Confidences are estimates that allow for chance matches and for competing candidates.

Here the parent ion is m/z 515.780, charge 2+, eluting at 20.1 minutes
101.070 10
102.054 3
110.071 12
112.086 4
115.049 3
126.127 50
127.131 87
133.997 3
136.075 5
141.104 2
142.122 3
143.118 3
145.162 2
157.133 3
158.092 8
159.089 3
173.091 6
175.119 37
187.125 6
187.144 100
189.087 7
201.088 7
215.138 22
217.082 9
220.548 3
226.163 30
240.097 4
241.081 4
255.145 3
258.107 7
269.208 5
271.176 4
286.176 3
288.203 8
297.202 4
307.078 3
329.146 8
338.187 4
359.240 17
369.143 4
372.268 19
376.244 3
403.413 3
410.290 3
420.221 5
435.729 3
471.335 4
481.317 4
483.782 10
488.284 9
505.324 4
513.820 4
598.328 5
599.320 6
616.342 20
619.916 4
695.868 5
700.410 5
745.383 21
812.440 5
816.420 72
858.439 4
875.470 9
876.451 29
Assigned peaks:
101.070 imm Q
102.054 imm E
112.086 imm R-NH3
158.092 y1-NH3
173.091 int. AE-CO
175.119 y1
187.144 a2
201.088 int. AE
215.138 b2
240.097 int. EQ-H2O
258.107 int. EQ
271.176 y2-NH3
286.176 b3
288.203 y2
329.146 int. AEQ
359.240 y3
488.284 y4
598.328 y5-H2O
599.320 y5-NH3
616.342 y5
745.383 y6
816.420 y7
Assignment: TLAEQEAIR, 0.99
Modifications: none | Intensity explained: 50% | Cleavages seen: 7 of 8 | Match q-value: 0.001 | Taxon: Actinosynnema pretiosum | Precursor neutral mass: 1029.545 Da | Order taken from the database: T1-L2

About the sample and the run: Origin (species): Actinosynnema pretiosum. Proteolysis was carried out with trypsin. For these measurements the instrument was Orbitrap Fusion Lumos and fragmentation was done by HCD.